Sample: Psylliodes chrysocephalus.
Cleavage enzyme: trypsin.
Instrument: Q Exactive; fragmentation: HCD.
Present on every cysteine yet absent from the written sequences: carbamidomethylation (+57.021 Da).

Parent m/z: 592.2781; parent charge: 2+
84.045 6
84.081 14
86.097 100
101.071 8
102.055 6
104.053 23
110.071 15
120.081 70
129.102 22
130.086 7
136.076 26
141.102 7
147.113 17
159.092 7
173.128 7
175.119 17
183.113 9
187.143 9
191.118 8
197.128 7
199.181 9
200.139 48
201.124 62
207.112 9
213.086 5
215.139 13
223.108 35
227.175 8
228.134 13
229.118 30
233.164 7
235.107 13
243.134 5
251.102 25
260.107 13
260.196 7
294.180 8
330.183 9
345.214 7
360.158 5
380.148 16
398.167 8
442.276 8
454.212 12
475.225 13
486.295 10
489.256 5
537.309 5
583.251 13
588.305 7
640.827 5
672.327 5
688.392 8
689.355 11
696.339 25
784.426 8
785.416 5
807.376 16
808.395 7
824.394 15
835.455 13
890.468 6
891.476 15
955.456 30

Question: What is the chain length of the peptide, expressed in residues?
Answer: Its length is 9 residues.

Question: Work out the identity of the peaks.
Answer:
84.045	imm. E-H2O
84.081	imm. K-NH3
86.097	imm. L/I
101.071	imm. Q
102.055	imm. E
104.053	imm. M
120.081	imm. F
129.102	y_1-H2O
130.086	y_1-NH3
147.113	y_1
201.124	a_2
215.139	int. LE-CO
229.118	b_2
243.134	int. LE
260.107	int. MQ
294.180	y_2
360.158	b_3
454.212	y_3
583.251	y_4
696.339	y_5
807.376	y_6-NH3
824.394	y_6

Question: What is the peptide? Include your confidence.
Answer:
  DLMQLECFK (99%)

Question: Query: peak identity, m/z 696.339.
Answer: You are looking at y_5 at m/z 696.339, which corresponds to the last 5 residues (LECFK), charge 1+.

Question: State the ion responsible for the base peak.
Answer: At m/z 86.097: imm. L/I, corresponding to the immonium ion of leucine or isoleucine.